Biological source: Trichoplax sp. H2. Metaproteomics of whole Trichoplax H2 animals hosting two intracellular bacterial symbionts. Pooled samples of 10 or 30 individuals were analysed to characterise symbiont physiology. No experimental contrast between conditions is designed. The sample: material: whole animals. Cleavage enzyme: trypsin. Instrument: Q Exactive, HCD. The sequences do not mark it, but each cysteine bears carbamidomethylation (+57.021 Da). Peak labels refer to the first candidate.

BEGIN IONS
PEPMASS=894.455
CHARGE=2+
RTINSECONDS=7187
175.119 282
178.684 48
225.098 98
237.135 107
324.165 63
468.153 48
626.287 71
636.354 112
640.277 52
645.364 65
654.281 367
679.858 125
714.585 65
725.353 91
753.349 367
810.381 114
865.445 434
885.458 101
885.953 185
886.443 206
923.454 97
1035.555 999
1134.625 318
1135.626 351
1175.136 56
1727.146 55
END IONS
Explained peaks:
mz,ion
1035.555,y9
865.445,y7
654.281,b6
753.349,b7
1135.626,y10 iso1
1134.625,y10
175.119,y1
885.953,precursor-NH3 2+
679.858,y12 2+
810.381,b8
636.354,y11 2+
237.135,internal-HV
885.458,precursor-H2O 2+
225.098,internal-SH
923.454,b9
725.353,a7
626.287,a6
645.364,y5
324.165,internal-SHV
Ranking:
#1 ISNDSHVGLGYTQQLR	confident, 99%
Modified residues: none; Molecular formula: C76H122N24O26; Calculated monoisotopic mass: 1786.8962 Da; Share of listed intensity explained: 89%; Bonds covered: 8 of 15; Source protein: Voltage-dependent anion-selective channel protein 2 (TRIADDRAFT_38158, B3S657); Location: 235-250; Observed mass: 1786.895 Da